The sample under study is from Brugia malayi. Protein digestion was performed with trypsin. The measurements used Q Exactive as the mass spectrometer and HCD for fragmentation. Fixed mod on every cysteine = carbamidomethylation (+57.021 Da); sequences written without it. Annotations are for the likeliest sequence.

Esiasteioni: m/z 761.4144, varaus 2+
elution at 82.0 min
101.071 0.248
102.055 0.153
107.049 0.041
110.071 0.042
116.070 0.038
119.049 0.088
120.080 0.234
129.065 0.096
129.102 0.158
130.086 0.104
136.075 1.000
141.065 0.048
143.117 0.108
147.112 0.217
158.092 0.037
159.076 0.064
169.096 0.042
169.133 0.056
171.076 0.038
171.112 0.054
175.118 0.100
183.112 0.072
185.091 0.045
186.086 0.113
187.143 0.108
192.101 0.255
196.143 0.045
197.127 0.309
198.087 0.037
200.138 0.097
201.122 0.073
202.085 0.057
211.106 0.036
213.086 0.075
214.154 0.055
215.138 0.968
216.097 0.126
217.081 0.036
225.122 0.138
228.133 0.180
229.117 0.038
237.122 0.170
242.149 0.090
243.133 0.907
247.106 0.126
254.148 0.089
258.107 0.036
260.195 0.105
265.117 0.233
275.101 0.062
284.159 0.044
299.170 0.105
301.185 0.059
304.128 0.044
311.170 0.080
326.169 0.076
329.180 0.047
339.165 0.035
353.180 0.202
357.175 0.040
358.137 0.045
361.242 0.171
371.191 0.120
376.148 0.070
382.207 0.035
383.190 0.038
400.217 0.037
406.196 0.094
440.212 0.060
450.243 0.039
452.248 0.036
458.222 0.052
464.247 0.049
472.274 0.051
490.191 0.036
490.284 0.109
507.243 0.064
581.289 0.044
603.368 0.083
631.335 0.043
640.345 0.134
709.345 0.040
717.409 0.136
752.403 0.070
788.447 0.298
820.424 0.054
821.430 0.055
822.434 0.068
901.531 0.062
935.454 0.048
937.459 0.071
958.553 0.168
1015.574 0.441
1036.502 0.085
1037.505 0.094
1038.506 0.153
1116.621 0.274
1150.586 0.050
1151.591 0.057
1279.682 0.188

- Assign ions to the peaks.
  147.11 = y1, 260.20 = y2, 361.24 = y3, 490.28 = y4, 603.37 = y5, 717.41 = y6, 788.45 = y7, 901.53 = y8, 958.55 = y9, 1015.57 = y10, 1116.62 = y11, 1279.68 = y12, 640.35 = y12^2+, 243.13 = b2, 406.20 = b3, 507.24 = b4, 129.10 = y1-H2O, 130.09 = y1-NH3, 472.27 = y4-H2O, 631.34 = y12-H2O^2+, 225.12 = b2-H2O, 215.14 = a2, 752.40 = parent-H2O^2+, 141.07 = internal TG-H2O, 143.12 = internal GL-CO, 158.09 = internal AN-CO, 159.08 = internal TG, 171.11 = internal GL, 186.09 = internal AN, 198.09 = internal TGG-H2O, 200.14 = internal NL-CO, 216.10 = internal TGG, 228.13 = internal NL, 237.12 = internal YT-CO, 242.15 = internal GLA, 247.11 = internal YT-H2O, 265.12 = internal YT, 299.17 = internal LAN, 329.18 = internal TGGL, 339.17 = internal NLE-H2O, 357.18 = internal NLE, 458.22 = internal NLET, 102.06 = E immonium, 136.08 = Y immonium

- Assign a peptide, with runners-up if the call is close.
  IEYTGGLANLETLK
Estimated confidence: 0.99

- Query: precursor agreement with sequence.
  Theoretical m/z = 761.4116, thus error = +3.7 ppm.